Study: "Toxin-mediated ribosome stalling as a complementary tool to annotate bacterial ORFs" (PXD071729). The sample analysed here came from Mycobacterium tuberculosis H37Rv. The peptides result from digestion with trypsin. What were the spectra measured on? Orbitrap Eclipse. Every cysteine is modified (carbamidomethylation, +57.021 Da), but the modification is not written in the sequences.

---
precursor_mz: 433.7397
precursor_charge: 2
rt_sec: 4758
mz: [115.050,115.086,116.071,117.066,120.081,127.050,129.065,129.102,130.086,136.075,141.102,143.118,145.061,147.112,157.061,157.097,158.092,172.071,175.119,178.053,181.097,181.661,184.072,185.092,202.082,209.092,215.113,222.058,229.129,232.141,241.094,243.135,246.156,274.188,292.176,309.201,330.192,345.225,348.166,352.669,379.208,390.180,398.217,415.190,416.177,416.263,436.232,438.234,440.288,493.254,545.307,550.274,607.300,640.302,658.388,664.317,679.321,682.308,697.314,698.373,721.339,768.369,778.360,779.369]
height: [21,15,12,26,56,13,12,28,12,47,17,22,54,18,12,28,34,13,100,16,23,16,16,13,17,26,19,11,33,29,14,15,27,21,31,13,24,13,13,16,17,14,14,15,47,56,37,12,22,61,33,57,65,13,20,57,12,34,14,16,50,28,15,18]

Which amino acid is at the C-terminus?
Arginine, i.e. R.

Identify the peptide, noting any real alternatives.
(pyro)-QPLEAVAR
Reliability: firm, 99%

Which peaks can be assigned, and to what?
mz,ion
158.092,y1-NH3
175.119,y1
181.097,a2
209.092,b2
229.129,y2-NH3
246.156,y2
345.225,y3
416.263,y4
545.307,y5
658.388,y6

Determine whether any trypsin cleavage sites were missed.
Zero.